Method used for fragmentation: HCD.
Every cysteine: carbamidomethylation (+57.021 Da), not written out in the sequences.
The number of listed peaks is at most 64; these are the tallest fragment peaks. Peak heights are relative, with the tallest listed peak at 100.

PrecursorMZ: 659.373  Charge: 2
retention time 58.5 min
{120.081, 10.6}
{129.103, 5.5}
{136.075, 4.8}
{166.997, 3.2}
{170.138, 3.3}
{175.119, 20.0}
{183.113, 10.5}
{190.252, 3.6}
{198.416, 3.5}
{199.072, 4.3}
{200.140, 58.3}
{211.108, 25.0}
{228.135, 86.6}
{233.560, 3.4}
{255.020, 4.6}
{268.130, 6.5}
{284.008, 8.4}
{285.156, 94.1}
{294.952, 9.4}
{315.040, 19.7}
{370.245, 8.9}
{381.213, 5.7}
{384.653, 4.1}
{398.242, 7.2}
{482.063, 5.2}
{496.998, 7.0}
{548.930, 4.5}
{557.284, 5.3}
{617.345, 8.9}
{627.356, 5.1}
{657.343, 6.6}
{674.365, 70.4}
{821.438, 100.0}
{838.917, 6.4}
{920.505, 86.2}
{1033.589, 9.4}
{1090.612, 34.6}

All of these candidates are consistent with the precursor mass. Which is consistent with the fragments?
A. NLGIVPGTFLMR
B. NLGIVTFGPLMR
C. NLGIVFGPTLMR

Final answer: C, NLGIVFGPTLMR.

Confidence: 99%
Peak assignments: 120.08 immonium F; 175.12 y1; 200.14 a2; 211.11 b2-NH3; 228.14 b2; 268.13 b3-NH3; 285.16 b3; 370.25 a4; 381.21 b4-NH3; 398.24 b4; 617.35 y5; 627.36 b6-NH3; 657.34 y6-NH3; 674.37 y6; 821.44 y7; 920.51 y8; 1033.59 y9; 1090.61 y10